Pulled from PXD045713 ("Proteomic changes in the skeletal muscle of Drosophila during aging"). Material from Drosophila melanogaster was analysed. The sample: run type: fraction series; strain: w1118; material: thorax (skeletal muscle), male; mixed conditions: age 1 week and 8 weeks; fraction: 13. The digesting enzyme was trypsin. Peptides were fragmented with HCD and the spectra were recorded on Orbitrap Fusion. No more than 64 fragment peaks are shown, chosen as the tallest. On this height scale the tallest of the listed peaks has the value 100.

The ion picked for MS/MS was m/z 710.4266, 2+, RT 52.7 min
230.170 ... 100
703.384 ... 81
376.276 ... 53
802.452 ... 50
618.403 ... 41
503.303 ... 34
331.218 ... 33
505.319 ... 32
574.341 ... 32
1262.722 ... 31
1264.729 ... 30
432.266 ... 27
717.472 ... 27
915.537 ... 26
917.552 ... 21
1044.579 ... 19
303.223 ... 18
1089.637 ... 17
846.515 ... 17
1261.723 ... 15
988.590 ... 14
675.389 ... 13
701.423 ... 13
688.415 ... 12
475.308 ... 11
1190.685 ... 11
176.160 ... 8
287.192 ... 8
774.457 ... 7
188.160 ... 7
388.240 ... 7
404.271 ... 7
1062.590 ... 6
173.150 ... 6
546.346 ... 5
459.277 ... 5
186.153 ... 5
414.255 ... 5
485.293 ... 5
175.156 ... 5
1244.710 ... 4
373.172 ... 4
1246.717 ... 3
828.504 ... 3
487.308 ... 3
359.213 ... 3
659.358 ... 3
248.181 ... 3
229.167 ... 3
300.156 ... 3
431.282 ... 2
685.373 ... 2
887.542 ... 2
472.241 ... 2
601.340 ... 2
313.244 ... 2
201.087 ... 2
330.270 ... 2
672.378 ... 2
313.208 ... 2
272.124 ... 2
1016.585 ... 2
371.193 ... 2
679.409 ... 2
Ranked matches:
1) (tmt)-TTAAEVLEK(tmt) - secure, 99%
Modified residues: a TMT 6/10/11-plex tag on the N-terminus and a TMT 6/10/11-plex tag on K9 | Formula: C57[13C]8H112N12[15N]2O20 | Theoretical neutral mass: 1418.8386 Da | Precursor error: +0.0 ppm | Matched intensity: 80% | From protein: Nuclear protein MDM1 (Dmel\CG17816, A8JQV2) | Protein's organism: Drosophila melanogaster
Peak labels: 376.276 y1+, 505.319 y2+, 618.403 y3+, 717.472 y4+, 846.515 y5+, 917.552 y6+, 459.277 y6++, 988.590 y7+, 1089.637 y8+, 331.218 b1+, 432.266 b2+, 503.303 b3+, 574.341 b4+, 703.384 b5+, 802.452 b6+, 915.537 b7+, 1044.579 b8+, 487.308 y2-H2O+, 828.504 y5-H2O+, 414.255 b2-H2O+, 485.293 b3-H2O+, 685.373 b5-H2O+, 303.223 a1+, 404.271 a2+, 475.308 a3+, 546.346 a4+, 675.389 a5+, 774.457 a6+, 887.542 a7+, 1016.585 a8+, 701.423 p-H2O++, 201.087 int AE, 272.124 int AAE, 300.156 int AEV, 371.193 int AAEV, 373.172 int TAAE, 230.170 whole tag